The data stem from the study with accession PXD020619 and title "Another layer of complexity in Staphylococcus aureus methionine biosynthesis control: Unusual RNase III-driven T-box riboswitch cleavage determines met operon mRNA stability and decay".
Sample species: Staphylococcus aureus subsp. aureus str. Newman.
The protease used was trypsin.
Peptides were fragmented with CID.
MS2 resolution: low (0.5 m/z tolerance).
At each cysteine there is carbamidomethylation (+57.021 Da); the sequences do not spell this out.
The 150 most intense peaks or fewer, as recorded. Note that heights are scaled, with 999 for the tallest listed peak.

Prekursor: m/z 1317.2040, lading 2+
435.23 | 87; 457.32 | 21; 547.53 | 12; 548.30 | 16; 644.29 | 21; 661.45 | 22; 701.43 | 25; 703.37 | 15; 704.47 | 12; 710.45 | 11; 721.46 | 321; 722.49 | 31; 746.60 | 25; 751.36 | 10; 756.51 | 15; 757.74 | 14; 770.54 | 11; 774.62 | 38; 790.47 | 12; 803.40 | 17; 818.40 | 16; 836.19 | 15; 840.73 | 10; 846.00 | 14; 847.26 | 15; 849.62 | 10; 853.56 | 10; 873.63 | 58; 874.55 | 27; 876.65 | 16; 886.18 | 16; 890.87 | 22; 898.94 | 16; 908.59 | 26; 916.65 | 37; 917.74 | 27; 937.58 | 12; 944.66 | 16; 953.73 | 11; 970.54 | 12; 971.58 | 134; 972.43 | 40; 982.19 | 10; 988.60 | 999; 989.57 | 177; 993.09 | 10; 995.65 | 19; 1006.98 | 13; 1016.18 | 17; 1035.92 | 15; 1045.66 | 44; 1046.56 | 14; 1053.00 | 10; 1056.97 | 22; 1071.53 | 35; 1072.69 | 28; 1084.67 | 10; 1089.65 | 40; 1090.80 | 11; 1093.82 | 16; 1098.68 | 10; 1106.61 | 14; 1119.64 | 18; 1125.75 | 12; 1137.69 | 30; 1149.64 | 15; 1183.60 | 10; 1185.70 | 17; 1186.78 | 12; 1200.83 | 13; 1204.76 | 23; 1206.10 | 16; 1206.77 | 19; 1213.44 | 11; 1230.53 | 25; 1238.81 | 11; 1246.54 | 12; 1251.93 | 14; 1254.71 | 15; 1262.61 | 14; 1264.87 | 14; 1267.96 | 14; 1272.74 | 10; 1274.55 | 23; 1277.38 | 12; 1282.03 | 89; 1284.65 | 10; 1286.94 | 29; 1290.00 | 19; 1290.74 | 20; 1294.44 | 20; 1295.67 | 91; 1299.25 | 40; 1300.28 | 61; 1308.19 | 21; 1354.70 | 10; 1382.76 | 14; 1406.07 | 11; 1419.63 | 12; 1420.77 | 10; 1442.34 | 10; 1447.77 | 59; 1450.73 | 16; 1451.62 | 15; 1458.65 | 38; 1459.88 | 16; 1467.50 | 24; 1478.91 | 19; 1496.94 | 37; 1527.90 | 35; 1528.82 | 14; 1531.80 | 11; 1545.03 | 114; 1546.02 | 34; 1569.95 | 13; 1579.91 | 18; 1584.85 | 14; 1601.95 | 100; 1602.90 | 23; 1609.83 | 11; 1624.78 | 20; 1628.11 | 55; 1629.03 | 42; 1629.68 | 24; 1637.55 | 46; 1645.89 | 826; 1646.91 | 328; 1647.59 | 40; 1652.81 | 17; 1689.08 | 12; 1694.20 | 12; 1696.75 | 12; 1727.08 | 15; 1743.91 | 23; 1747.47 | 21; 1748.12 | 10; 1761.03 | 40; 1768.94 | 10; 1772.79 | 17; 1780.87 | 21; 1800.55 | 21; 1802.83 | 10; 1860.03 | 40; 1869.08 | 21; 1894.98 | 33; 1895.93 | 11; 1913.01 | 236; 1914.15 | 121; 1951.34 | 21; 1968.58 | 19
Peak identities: y6+ at 721.46; y10+ at 1137.69; y13+ at 1447.77; y14+ at 1545.03; y15+ at 1645.89; y16+ at 1761.03; y17+ at 1860.03; b3+ at 435.23; b5+ at 661.45; b6+ at 774.62; b7+ at 873.63; b8+ at 988.60; b9+ at 1089.65; b13+ at 1496.94; b17+ at 1913.01; y14-NH3+ at 1527.90; y16-NH3+ at 1743.91; b5-NH3+ at 644.29; b8-NH3+ at 971.58; b9-H2O+ at 1071.53; b17-H2O+ at 1894.98; a6+ at 746.60; y6+ isotope at 722.49; b7+ isotope at 874.55; b8-NH3+ isotope at 972.43; b8+ isotope at 989.57; b9+ isotope at 1090.80; y14-NH3+ isotope at 1528.82; y14+ isotope at 1546.02; y15+ isotope at 1646.91; b17-H2O+ isotope at 1895.93; b17+ isotope at 1914.15
Rank 1: RYDIIIVDTPPVNTVTDAQLYAR
Certainty: 0.99
PTMs: none
Formula: C118H189N31O37
Calculated mass: 2632.3861 Da
Share of listed intensity explained: 63%
Bonds covered: 9 of 22
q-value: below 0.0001
Protein match: non-specific protein-tyrosine kinase (capB, A0A0H3K5M2)
Residues: 153-175
Taxon: Staphylococcus aureus
Measured neutral mass: 2632.393 Da
Order not fixed by the main ion series: R1-D3, P11-N13, T14-D17, A18-R23